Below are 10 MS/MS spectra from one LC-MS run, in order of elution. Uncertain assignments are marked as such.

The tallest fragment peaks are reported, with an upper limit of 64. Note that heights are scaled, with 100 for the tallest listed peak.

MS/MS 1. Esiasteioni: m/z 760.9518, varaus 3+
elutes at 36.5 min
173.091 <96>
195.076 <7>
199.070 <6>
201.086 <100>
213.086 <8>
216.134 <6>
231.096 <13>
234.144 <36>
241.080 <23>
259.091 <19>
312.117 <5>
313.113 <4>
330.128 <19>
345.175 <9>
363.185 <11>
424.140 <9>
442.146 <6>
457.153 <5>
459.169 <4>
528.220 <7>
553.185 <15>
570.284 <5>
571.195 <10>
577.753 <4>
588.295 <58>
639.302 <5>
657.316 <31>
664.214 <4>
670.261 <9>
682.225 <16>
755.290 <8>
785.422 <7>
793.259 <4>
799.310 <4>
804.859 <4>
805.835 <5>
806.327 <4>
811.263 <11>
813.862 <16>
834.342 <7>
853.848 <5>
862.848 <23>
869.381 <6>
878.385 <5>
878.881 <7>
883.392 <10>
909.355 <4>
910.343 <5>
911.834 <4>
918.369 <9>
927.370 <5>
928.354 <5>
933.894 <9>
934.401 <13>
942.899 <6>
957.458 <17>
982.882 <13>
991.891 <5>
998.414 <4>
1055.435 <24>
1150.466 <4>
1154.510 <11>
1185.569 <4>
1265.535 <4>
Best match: AEEEGGS(ph)EEEVGDKS(ph)PQESK
ID confidence: 99%
Close rivals: none in contention
Calculated monoisotopic mass: 2279.8356 Da
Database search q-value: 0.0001
Protein: Neurofilament medium polypeptide (Nefm, P12839)
Location: 707-726
Order not shown by the fragments: A1-E2, G5-E10, P16-Q17, S19-K20
Peak labels: 173.091 = a2, 201.086 = b2, 216.134 = y2-H2O, 231.096 = internal EE-CO, 234.144 = y2, 241.080 = internal EE-H2O, 259.091 = internal EE, 312.117 = b3-H2O, 330.128 = b3, 345.175 = y3-H2O, 363.185 = y3, 459.169 = b4, 528.220 = y9++, 570.284 = y5-H2O, 577.753 = y10++, 588.295 = y5, 657.316 = y6-H3PO4, 755.290 = y6, 805.835 = y14-H3PO4++, 834.342 = y15-H3PO4++, 862.848 = y16-H3PO4++, 883.392 = y7, 911.834 = y16++, 927.370 = y17-H3PO4++, 957.458 = y9-H3PO4, 991.891 = y18-H3PO4++, 998.414 = y8, 1055.435 = y9, 1154.510 = y10, 1185.569 = y11-H3PO4, 1265.535 = y11-H2O

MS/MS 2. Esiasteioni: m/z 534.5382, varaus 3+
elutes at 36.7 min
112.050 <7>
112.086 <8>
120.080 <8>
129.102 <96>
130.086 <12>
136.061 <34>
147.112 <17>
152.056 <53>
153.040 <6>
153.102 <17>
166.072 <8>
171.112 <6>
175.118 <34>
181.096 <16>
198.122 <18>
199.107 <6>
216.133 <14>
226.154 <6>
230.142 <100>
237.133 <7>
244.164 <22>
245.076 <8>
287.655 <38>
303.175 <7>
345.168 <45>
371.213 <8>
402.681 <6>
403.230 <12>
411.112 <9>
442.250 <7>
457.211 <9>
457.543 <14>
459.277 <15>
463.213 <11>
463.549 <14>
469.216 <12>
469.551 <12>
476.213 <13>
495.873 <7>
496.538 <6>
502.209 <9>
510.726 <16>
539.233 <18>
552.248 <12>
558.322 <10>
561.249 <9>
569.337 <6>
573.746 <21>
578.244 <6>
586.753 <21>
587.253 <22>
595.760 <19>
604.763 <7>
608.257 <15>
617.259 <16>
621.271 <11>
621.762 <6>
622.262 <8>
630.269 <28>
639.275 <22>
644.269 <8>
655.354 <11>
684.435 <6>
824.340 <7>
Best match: KSS(ph)TS(ph)FDDDAGRR
ID confidence: 55%
Close rivals: KS(ph)STS(ph)FDDDAGRR, 40%
Protein: Protein piccolo (Pclo, Q9JKS6)
Location: 1561-1573
Peak labels, assuming the first: 112.086 = R-NH3 immonium, 120.080 = F immonium, 175.118 = y1, 198.122 = b2-H2O, 199.107 = b2-NH3, 216.133 = b2, 230.142 = y4++, 287.655 = y5++, 345.168 = y6++, 371.213 = y3-NH3, 402.681 = y7++, 442.250 = y4-NH3, 459.277 = y4, 476.213 = y8++, 510.726 = y9-H3PO4++, 561.249 = y10-H3PO4++

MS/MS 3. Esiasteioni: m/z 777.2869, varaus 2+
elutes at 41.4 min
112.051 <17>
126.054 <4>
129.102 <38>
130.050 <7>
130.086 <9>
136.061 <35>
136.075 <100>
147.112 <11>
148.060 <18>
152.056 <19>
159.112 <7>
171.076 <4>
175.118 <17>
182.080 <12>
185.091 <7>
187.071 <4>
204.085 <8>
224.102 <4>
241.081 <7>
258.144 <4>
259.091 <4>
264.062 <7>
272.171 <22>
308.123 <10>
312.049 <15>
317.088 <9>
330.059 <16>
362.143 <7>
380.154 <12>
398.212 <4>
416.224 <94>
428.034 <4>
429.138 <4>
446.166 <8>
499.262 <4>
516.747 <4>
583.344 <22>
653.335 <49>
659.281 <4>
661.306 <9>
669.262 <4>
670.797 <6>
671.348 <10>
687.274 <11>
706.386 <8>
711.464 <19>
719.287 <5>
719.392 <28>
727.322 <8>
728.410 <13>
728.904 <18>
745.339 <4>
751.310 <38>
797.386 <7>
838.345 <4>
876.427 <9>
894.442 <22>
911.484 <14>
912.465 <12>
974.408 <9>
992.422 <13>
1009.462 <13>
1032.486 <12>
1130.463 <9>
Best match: SGYSS(ph)PGSPGT(ph)PGSR
ID confidence: 70%
Close rivals: SGYS(ph)SPGSPGT(ph)PGSR, 30%
Peak labels, assuming the first: 136.075 = Y immonium, 175.118 = y1, 308.123 = b3, 398.212 = y4-H2O, 416.224 = y4, 499.262 = y5-H3PO4, 653.335 = y7-H3PO4, 751.310 = y7, 797.386 = y9-H3PO4, 838.345 = y8, 894.442 = y10-H3PO4, 974.408 = y10-H2O, 992.422 = y10

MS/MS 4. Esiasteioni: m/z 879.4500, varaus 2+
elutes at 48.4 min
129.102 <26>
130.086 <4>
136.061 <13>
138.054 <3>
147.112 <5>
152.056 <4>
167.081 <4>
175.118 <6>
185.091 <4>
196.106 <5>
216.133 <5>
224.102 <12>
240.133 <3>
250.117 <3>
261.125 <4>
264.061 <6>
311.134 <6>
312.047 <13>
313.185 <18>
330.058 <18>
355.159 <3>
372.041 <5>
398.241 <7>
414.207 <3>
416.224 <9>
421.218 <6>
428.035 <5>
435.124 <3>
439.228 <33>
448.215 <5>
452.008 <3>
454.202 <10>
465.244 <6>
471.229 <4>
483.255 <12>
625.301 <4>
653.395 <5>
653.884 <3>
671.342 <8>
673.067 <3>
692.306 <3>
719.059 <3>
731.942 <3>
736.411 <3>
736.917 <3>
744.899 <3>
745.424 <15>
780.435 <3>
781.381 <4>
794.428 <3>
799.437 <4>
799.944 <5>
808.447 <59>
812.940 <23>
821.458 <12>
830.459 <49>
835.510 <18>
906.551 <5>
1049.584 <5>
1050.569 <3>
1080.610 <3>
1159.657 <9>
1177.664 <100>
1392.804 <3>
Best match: TS(ph)PSKPSSAPALRPGPK
ID confidence: 60%
Close rivals: T(ph)SPSKPSSAPALRPGPK, 40%
Protein: Microtubule-associated protein 4 (Map4, Q5M7W5)
Location: 760-776
Peak labels, assuming the first: 129.102 = y1-H2O, 130.086 = y1-NH3, 147.112 = y1, 240.133 = internal APA, 313.185 = internal PSK, 355.159 = b4-H3PO4, 398.241 = y4, 435.124 = b4-H2O, 483.255 = b5-H3PO4, 736.917 = y15-NH3++, 745.424 = y15++, 830.459 = prec-H3PO4++, 835.510 = y8, 906.551 = y9, 1080.610 = y11, 1159.657 = y12-H2O, 1177.664 = y12

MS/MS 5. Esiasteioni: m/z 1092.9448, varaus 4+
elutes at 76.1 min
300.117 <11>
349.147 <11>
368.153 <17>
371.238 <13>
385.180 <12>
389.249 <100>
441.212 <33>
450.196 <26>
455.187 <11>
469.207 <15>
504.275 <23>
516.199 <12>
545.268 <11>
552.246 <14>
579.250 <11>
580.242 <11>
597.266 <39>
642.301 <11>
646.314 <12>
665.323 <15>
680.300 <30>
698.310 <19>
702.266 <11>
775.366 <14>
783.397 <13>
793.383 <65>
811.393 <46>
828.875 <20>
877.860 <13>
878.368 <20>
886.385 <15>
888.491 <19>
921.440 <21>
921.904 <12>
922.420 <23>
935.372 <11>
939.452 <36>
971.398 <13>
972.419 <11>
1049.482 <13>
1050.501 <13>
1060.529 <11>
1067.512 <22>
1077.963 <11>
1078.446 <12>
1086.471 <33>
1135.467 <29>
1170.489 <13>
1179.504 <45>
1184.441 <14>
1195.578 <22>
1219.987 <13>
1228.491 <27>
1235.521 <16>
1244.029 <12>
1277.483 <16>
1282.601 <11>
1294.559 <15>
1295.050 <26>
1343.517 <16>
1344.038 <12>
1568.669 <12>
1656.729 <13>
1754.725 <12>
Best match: FTGYQTIQQQSSSETEGEGGNTADAS(ph)S(ph)EEEGDRVEDGKGK
ID confidence: 90%
Close rivals: none in contention
Calculated monoisotopic mass: 4367.7500 Da
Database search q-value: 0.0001
Protein: Hepatoma-derived growth factor-related protein 3 (Hdgfl3, Q923W4)
Location: 96-135
Order not shown by the fragments: F1-Y4, S12-E16, G17-E18, G19-E30, G31-D32, R33-E35, G37-K40
Peak labels: 349.147 = internal GYQ, 371.238 = y4-H2O, 385.180 = internal QQQ, 389.249 = y4, 441.212 = a4, 450.196 = internal TGYQ, 469.207 = b4, 504.275 = y5, 579.250 = b5-H2O, 580.242 = b5-NH3, 597.266 = b5, 680.300 = b6-H2O, 698.310 = b6, 783.397 = a7, 793.383 = b7-H2O, 811.393 = b7, 877.860 = y16-H3PO4++, 878.368 = y16-H3PO4++ M+1, 888.491 = y8, 921.440 = b8-H2O, 922.420 = b8-NH3, 935.372 = y17-H3PO4++, 939.452 = b8, 1060.529 = y10, 1067.512 = b9, 1078.446 = y20-H3PO4++, 1135.467 = y22-H3PO4++, 1184.441 = y22++, 1195.578 = b10, 1228.491 = y24-H3PO4++, 1277.483 = y24++, 1282.601 = b11, 1568.669 = b14-NH3, 1754.725 = y16-H3PO4

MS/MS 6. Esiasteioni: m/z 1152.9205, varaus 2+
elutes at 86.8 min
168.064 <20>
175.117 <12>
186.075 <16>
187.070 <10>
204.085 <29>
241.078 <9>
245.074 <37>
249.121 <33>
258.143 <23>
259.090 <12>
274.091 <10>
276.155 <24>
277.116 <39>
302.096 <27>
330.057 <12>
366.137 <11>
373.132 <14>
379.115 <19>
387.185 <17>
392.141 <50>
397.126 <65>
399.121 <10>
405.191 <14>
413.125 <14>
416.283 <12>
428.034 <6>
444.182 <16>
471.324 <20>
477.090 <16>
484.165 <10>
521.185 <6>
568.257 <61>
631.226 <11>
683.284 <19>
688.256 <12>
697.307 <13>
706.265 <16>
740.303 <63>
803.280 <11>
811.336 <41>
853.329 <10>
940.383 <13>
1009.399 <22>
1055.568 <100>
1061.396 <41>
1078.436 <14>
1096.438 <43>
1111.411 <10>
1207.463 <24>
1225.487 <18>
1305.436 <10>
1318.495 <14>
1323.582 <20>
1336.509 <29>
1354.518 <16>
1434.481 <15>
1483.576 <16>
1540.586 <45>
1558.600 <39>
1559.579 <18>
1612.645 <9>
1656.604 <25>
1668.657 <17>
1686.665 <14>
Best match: FEDEGAGFEESS(ph)EAGDYEEK
ID confidence: 95%
Close rivals: FEDEGAGFEES(ph)SEAGDYEEK, 5%
Calculated monoisotopic mass: 2303.8267 Da
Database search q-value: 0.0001
Protein: Microtubule-associated protein 1B (Map1b, P15205)
Location: 919-938
Order not shown by the fragments: F1-E2, G5-G7, S11-S12, E19-K20
Peak labels, assuming the first: 187.070 = internal EG, 241.078 = internal EE-H2O, 245.074 = internal ED, 249.121 = a2, 258.143 = y2-H2O, 259.090 = internal EE, 276.155 = y2, 277.116 = b2, 302.096 = internal DEG, 373.132 = internal DEGA, 387.185 = y3-H2O, 392.141 = b3, 405.191 = y3, 521.185 = b4, 568.257 = y4, 631.226 = b6-H2O, 683.284 = y5, 688.256 = b7-H2O, 706.265 = b7, 740.303 = y6, 811.336 = y7, 853.329 = b8, 940.383 = y8, 1009.399 = y9-H3PO4, 1096.438 = y10-H3PO4, 1111.411 = b10, 1225.487 = y11-H3PO4, 1305.436 = y11-H2O, 1354.518 = y12-H3PO4, 1434.481 = y12-H2O, 1558.600 = y14-H3PO4, 1686.665 = y16-H3PO4

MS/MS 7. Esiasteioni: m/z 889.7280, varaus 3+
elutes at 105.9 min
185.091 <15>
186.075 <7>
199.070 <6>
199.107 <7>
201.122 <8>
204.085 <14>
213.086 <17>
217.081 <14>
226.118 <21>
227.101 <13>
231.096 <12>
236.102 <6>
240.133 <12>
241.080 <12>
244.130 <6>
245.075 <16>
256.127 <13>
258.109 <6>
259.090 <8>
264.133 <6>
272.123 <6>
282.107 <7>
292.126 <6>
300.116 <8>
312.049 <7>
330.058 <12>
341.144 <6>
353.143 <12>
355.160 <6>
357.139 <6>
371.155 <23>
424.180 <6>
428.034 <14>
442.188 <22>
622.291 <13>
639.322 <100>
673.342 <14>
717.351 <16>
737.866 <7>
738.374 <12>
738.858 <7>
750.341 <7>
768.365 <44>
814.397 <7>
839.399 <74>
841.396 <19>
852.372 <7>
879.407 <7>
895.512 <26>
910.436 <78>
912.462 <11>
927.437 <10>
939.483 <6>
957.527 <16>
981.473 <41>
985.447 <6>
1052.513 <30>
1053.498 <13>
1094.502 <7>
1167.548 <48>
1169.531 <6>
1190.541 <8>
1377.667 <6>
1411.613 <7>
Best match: ESTAAYQTSSS(ph)PPIDAAAAEPYGFR
ID confidence: 55%
Close rivals: ESTAAYQTSS(ph)SPPIDAAAAEPYGFR, 20%; ESTAAYQTS(ph)SSPPIDAAAAEPYGFR, 15%
Protein: Microtubule-associated protein 1B (Map1b, P15205)
Location: 1802-1826
Peak labels, assuming the first: 199.070 = b2-H2O, 199.107 = internal EP-CO, 217.081 = b2, 226.118 = internal TAA-H2O, 227.101 = internal EP, 244.130 = internal TAA, 258.109 = internal DAA, 264.133 = internal YQ-CO, 272.123 = internal AAE, 292.126 = internal YQ, 300.116 = b3-H2O, 371.155 = b4-H2O, 442.188 = b5-H2O, 622.291 = y5-NH3, 639.322 = y5, 737.866 = y14++, 768.365 = y6, 839.399 = y7, 852.372 = b8, 910.436 = y8, 981.473 = y9, 1052.513 = y10, 1377.667 = y13

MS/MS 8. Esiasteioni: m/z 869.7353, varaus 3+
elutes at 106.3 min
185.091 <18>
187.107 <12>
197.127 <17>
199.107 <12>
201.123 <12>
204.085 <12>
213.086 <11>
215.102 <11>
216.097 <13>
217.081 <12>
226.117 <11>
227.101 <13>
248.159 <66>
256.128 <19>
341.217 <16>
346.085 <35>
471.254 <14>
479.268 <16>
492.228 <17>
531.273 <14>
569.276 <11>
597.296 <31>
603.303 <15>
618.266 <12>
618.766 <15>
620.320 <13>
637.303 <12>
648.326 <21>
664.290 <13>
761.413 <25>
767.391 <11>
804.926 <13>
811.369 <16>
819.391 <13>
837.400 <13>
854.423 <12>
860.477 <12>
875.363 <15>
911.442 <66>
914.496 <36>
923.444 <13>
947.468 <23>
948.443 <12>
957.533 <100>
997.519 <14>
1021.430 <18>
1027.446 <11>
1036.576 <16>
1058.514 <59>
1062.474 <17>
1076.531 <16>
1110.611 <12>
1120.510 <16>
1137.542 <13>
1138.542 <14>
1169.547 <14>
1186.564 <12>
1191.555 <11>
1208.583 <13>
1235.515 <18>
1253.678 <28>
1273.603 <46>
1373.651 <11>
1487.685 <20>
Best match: KLGGDGS(ph)PTQVDVSQFGSFKEDTK
ID confidence: 95%
Close rivals: none in contention
Calculated monoisotopic mass: 2606.1901 Da
Protein: Microtubule-associated protein 1B (Map1b, P15205)
Location: 1488-1511
Order not shown by the fragments: K1-D5, G6-Q10, E21-D22, T23-K24
Peak labels: 187.107 = internal VS, 199.107 = internal PT, 215.102 = internal VD, 216.097 = internal SQ, 217.081 = internal DT, 248.159 = y2, 256.128 = b6-NH3++, 471.254 = b5, 492.228 = y4, 569.276 = b12-H3PO4++, 597.296 = b7-H3PO4, 603.303 = y5-NH3, 618.266 = b12++, 618.766 = b12++ M+1, 620.320 = y5, 637.303 = y11++, 767.391 = y6, 837.400 = y7-NH3, 854.423 = y7, 875.363 = b9-H2O, 911.442 = y8, 923.444 = b10-H3PO4, 948.443 = y17-NH3++, 1021.430 = b10, 1058.514 = y9, 1120.510 = b11, 1137.542 = b12-H3PO4, 1138.542 = b12-H3PO4 M+1, 1169.547 = y10-NH3, 1186.564 = y10, 1235.515 = b12, 1273.603 = y11, 1487.685 = y13

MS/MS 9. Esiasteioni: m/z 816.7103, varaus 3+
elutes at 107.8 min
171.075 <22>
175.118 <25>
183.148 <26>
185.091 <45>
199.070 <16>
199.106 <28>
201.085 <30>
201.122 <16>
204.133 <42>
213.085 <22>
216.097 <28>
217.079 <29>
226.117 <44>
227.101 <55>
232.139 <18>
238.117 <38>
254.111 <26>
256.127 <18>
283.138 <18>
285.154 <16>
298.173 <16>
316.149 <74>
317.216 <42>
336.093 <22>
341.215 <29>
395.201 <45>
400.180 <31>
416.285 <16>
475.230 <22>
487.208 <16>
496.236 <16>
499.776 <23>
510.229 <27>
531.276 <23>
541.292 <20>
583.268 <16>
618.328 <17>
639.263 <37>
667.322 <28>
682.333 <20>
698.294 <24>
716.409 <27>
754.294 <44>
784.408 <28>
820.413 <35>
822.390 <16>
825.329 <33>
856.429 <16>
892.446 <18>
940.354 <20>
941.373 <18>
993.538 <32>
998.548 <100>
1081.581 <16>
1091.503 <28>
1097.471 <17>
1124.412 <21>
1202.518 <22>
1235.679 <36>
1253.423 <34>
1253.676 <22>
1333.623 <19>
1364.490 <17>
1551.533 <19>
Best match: EDSPLSSPSSQPGT(ph)PDEQLVLGK
ID confidence: 85%
Close rivals: none in contention
Calculated monoisotopic mass: 2447.1105 Da
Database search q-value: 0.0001
Protein: Ermin (Ermn, Q5RJL0)
Location: 222-244
Order not shown by the fragments: E1-Q11, P12-T14, P15-L19, G22-K23
Peak labels: 204.133 = y2, 217.079 = a2, 283.138 = internal QPG, 298.173 = internal SPL, 317.216 = y3, 336.093 = internal PGT(ph), 341.215 = internal QLV, 400.180 = internal PSSQ, 416.285 = y4, 499.776 = y9++, 541.292 = y10-H3PO4++, 583.268 = internal PDEQL, 618.328 = y12-H3PO4++, 667.322 = y12++, 682.333 = internal PDEQLV, 698.294 = b7-H2O, 998.548 = y9, 1081.581 = y10-H3PO4, 1097.471 = b11-H2O, 1333.623 = y12

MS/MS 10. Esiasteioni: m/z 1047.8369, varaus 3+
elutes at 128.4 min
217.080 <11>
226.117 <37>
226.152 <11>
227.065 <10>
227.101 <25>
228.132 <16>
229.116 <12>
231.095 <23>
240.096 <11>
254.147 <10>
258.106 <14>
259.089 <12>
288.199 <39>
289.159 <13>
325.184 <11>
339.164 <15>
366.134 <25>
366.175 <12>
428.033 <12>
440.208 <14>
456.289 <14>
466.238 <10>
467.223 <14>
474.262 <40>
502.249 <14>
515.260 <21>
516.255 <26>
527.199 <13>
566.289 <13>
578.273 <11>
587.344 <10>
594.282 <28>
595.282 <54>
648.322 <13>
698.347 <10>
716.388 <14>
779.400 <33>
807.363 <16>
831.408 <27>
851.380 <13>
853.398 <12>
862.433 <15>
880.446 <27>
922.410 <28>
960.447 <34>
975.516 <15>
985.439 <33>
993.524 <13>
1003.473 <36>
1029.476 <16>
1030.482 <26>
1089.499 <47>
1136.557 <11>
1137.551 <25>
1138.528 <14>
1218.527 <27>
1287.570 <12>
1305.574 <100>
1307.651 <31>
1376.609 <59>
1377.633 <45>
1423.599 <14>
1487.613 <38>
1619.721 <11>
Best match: IAESHLQTISNLSENQASEEEDELGELR
ID confidence: 90%
Close rivals: none in contention
Calculated monoisotopic mass: 3140.4746 Da
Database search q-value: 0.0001
Order not shown by the fragments: I1-Q7, S10-Q16, G25-E26, L27-R28
Peak labels: 288.199 = y2, 466.238 = internal SHLQ, 467.223 = internal ESHL, 474.262 = y4, 587.344 = y5, 716.388 = y6, 779.400 = b7, 831.408 = y7, 862.433 = b8-H2O, 880.446 = b8, 960.447 = y8, 975.516 = b9-H2O, 993.524 = b9, 1089.499 = y9, 1218.527 = y10, 1287.570 = y11-H2O, 1305.574 = y11, 1376.609 = y12, 1487.613 = y13-NH3

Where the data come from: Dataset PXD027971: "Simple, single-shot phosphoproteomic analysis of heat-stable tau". The study covers Macaca mulatta and Rattus norvegicus. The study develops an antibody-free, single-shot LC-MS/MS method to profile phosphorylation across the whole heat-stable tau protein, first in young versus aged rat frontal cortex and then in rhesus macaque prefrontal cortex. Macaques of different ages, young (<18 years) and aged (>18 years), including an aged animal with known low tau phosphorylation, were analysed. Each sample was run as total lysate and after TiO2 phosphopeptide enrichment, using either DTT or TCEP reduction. The peptides come from proteins digested with trypsin. Run on Q Exactive.